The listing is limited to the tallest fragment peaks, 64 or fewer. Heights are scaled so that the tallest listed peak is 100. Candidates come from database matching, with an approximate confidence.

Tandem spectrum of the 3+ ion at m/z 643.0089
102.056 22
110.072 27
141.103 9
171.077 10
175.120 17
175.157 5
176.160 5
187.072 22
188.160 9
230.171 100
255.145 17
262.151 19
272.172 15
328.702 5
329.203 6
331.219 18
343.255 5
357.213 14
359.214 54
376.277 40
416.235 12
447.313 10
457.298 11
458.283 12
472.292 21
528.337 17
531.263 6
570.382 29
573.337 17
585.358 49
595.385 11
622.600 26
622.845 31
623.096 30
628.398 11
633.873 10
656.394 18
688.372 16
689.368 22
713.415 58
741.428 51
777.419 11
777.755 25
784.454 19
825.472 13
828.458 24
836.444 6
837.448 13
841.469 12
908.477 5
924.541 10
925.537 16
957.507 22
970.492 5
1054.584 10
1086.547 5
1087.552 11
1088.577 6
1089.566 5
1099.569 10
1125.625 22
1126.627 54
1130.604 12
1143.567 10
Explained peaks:
175.120 → y1
272.172 → y2
472.292 → y4
573.337 → y5
741.428 → y7
828.458 → y8
957.507 → y9
1086.547 → y10
1143.567 → y11
457.298 → b3
528.337 → b4
585.358 → b5
656.394 → b6
713.415 → b7
784.454 → b8
841.469 → b9
1099.569 → b11
255.145 → y2-NH3
628.398 → a6
102.056 → imm E
230.171 → intact tag
Hits: {"[+229.1629]-GLGAGAGAGEESPATSLPR": "secure"}
Theoretical neutral mass: 1926.0010 Da
Precursor mass error: +2.0 ppm
Matched intensity: 43%
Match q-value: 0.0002
From protein: Membrane-associated progesterone receptor component 2 (PGRMC2, O15173)
Taxon: Homo sapiens
Residues whose order the peaks leave open: G1-G3, P13-A14, S16-L17

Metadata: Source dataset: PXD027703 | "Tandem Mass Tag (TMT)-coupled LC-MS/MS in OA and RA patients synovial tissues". Sampled organism(s): Homo sapiens. Conditions of this sample: run type: fraction series; material: synovial tissue; mixed groups: rheumatoid arthritis pools and osteoarthritis pools; extract: high pH reversed-phase peptide fraction. The digestion used trypsin. Precursors were fragmented using HCD; instrument: Q Exactive.